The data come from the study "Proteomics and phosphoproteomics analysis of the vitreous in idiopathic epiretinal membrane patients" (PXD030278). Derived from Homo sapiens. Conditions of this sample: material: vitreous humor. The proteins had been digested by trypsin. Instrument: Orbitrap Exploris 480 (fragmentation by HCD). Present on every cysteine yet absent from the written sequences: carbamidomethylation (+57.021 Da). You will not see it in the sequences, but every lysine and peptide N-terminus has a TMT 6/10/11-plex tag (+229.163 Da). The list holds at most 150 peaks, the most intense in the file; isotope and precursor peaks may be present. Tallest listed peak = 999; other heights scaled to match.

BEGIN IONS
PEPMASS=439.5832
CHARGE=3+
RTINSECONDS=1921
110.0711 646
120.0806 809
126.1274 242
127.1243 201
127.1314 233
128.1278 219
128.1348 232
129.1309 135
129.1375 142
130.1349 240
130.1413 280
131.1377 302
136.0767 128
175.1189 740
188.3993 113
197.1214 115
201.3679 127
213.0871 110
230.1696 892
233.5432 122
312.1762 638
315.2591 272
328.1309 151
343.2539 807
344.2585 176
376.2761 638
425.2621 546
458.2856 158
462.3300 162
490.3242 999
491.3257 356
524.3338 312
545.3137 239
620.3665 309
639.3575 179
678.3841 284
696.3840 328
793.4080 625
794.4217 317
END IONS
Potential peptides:
  IFMGDVIHR [99%]
PTMs: only the fixed ones
Molecular formula: C57[13C]4H98N15[15N]O14S
Precursor mass error: +0.3 ppm
Explained intensity: 81%
Bonds covered: 8 of 8
Protein match: Plexin domain-containing protein 1 (PLXDC1, Q8IUK5)
Location: 159-167
Precursor neutral mass: 1315.728 Da
Order not fixed by the main ion series: none
Peak annotations: 110.0711 imm H, 120.0806 imm F, 126.1274 reporter, 127.1243 reporter, 127.1314 reporter, 128.1278 reporter, 128.1348 reporter, 129.1309 reporter, 129.1375 reporter, 130.1349 reporter, 130.1413 reporter, 131.1377 reporter, 175.1189 y1, 230.1696 whole tag, 312.1762 y2, 315.2591 a1, 343.2539 b1, 344.2585 b1 iso1, 425.2621 y3, 462.3300 a2, 490.3242 b2, 491.3257 b2 iso1, 524.3338 y4, 639.3575 y5, 678.3841 b4, 696.3840 y6, 793.4080 b5